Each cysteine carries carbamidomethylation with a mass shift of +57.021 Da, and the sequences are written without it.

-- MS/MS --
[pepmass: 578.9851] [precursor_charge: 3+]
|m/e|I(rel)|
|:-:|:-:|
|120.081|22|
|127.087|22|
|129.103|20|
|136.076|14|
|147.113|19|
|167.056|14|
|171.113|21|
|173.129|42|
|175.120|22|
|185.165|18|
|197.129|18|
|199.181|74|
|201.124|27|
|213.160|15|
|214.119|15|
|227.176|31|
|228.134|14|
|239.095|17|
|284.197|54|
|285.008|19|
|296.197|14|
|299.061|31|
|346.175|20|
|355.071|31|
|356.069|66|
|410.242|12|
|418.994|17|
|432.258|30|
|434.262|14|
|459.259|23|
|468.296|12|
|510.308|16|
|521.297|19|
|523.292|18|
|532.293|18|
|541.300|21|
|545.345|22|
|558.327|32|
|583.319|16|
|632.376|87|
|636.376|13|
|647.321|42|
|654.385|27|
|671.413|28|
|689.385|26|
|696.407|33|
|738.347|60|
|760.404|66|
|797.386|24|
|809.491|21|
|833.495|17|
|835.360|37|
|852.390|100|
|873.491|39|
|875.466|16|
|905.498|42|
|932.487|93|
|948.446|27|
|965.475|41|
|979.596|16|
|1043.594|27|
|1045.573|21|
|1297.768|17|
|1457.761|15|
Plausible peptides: {"SSK(+43.01)LVLVLNCGSSSLK": "probable, 85%"}
Modifications: carbamylation on K3
Calculated mass: 1733.9346 Da
Backbone bonds with an ion: 10 of 15
Organism: Enterobacter cloacae
Neutral mass: 1733.933 Da
What each peak is: 129.103 (y1-18), 147.113 (y1), 346.175 (b3), 434.262 (y4), 459.259 (b4), 521.297 (y5), 541.300 (b5-17), 558.327 (b5), 654.385 (b6-17), 671.413 (b6), 738.347 (y7), 835.360 (y8-17), 852.390 (y8), 948.446 (y9-17), 965.475 (y9), 979.596 (b9-18), 1457.761 (b14-18)

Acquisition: Organism(s): Enterobacter cloacae. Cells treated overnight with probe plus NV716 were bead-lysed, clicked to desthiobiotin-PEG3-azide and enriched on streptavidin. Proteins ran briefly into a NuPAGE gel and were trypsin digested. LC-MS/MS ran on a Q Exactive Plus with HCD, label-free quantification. The sample: strain: ATCC 23355; material: cell lysate; extract: streptavidin enrichment of click-labelled proteins. Protease used: trypsin. Recorded on Q Exactive Plus. The software merged each recognised isotope cluster into one peak at charge 1.